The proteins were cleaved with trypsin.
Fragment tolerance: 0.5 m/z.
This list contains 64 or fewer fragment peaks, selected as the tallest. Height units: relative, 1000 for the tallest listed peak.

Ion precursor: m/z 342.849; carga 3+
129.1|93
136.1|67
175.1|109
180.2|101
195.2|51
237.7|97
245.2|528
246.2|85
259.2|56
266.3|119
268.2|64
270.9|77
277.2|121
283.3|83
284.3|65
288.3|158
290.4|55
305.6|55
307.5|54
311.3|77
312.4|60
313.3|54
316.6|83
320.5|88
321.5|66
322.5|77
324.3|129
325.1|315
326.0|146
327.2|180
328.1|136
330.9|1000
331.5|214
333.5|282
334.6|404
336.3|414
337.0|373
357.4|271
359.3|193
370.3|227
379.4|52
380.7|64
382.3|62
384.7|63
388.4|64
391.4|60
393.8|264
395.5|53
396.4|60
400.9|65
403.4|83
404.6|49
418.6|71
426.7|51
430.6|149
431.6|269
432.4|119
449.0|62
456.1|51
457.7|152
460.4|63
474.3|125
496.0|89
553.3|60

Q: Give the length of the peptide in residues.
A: Residue count: 10.

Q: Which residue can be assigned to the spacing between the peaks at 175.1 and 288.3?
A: Observed difference: 113.2. Matching residue: leucine or isoleucine (L/I). Residue mass: 113.1.

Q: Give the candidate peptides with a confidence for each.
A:
- GHLSTGDALR	almost certain

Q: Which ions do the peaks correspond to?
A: 175.1 is y1; 195.2 is b2; 266.3 is y5++; 277.2 is b6++; 288.3 is y2; 334.6 is b7++; 337.0 is prec-H2O+++; 359.3 is y3; 370.3 is b8++; 474.3 is y4; 553.3 is b6

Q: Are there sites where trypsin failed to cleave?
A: No site was missed.

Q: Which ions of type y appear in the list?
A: y1, y2, y3, y4 and y5.

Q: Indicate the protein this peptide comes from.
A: receptor protein-tyrosine kinase (A0A8W8LMA4), residues 762 to 771; the same sequence is also encoded elsewhere (other genes: 1).